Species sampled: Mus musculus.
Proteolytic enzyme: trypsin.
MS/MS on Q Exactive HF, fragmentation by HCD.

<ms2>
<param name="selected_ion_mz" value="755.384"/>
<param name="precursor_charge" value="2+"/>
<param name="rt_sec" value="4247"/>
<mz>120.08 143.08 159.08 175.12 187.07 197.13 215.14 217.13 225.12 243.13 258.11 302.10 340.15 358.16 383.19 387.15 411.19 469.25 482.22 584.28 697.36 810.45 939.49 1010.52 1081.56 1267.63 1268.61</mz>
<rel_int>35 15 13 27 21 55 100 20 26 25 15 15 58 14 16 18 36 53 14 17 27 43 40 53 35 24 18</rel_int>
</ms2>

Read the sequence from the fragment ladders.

The precursor sits at m/z 755.384 with charge 2+, so the neutral mass is 1508.753 Da.

In the y series, reading runs from the C-terminus and begins at water plus a proton (19.018):
y1 175.12: +156.10 = R
y3 469.25: +294.13 = perhaps F + F
y4 584.28: +115.03 = D
y5 697.36: +113.08 = L/I
y6 810.45: +113.09 = L/I
y7 939.49: +129.04 = E
y8 1010.52: +71.03 = A
y9 1081.56: +71.04 = A
y? 1267.63: +186.07 = a gap that may be W, or A + D, or E + G (this step gives no order)
From: last y ion; to: whole peptide (MH+); difference: 242.13 = a gap that may be E + L/I, or K + N (this step gives no order)

b series | from N-terminus | start H+ (1.007):
b2 243.13: +242.12 = a gap that may be E + L/I, or K + N (this step gives no order)
b3 358.16: +115.03 = D

b 358.16 plus y 1081.56 differs from the neutral mass plus two protons by 71.05 = A

Together the steps give {242.12}DAAAELLD{294.13}R, with each open stretch written as its mass. Each L may be isoleucine.

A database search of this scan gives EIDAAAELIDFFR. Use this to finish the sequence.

EI weighs 242.127, for the gap of 242.12.
FF weighs 294.137, for the gap of 294.13.
Whole peptide: calculated 1508.751 Da, measured 1508.753.

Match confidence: high, 99%
Fragment matches: 120.08 [imm F]; 143.08 [internal AA]; 159.08 [internal DA-CO]; 175.12 [y1]; 187.07 [internal DA]; 215.14 [a2]; 225.12 [b2-H2O]; 243.13 [b2]; 258.11 [internal DAA]; 340.15 [b3-H2O]; 358.16 [b3]; 411.19 [b4-H2O]; 469.25 [y3]; 482.22 [b5-H2O]; 584.28 [y4]; 697.36 [y5]; 810.45 [y6]; 939.49 [y7]; 1010.52 [y8]; 1081.56 [y9]; 1267.63 [y11]